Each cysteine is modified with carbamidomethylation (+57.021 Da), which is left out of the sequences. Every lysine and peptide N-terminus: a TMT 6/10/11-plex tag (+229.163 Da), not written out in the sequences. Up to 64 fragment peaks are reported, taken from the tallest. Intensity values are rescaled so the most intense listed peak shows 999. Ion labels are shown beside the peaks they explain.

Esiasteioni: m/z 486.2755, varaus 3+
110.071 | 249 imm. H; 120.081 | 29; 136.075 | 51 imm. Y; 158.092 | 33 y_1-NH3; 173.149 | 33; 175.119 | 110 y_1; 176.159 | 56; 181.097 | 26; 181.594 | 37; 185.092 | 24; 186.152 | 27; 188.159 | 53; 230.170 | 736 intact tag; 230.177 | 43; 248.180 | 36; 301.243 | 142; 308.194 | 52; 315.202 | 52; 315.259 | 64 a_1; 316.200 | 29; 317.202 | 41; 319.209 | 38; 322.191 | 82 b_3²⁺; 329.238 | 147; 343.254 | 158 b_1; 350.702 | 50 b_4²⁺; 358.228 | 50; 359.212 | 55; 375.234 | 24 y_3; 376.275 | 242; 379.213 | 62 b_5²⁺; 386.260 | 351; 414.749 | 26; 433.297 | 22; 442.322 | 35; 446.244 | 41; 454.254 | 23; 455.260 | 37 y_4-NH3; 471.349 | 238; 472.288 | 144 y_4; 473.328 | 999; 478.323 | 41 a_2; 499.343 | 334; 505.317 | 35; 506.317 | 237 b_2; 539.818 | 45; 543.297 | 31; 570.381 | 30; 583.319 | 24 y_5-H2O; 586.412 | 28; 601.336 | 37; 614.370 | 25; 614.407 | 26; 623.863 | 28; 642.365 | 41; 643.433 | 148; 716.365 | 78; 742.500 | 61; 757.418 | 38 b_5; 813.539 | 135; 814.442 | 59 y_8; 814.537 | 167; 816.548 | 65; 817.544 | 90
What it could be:
* IYHGGVEPSLR | firm
Mods: only the fixed ones
Elemental formula: C63[13C]4H106N17[15N]O18
Precursor error: +0.7 ppm
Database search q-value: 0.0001
Observed mass: 1455.805 Da
Residues the ladder does not order: V6-E7, S9-L10

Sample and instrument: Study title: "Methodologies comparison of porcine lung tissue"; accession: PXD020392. The sample analysed here came from Sus scrofa domesticus. The study compares lung proteomes of control pigs and pigs that breathed hydrogen sulfide, using this as a test case for MS2, SPS-MS3 and real-time-search MS3 acquisition of TMT-labelled peptides. All conditions are pooled in one TMT 11-plex, so each run holds a mix of control and H2S samples and differs only in acquisition method. Lung proteins extracted by boiling in SDS/NP-40 lysis buffer, BCA and in-gel quantitation, TMT 11-plex labelling, peptide fractionation, Orbitrap LC-MS with MS2, SPS-MS3 or RTS-MS3 acquisition. Conditions of this sample: material: lung tissue; tmt mix: control and hydrogen sulfide inhalation lung samples; fraction: fraction 4. enzyme=trypsin. Setup: Orbitrap Fusion Lumos, HCD.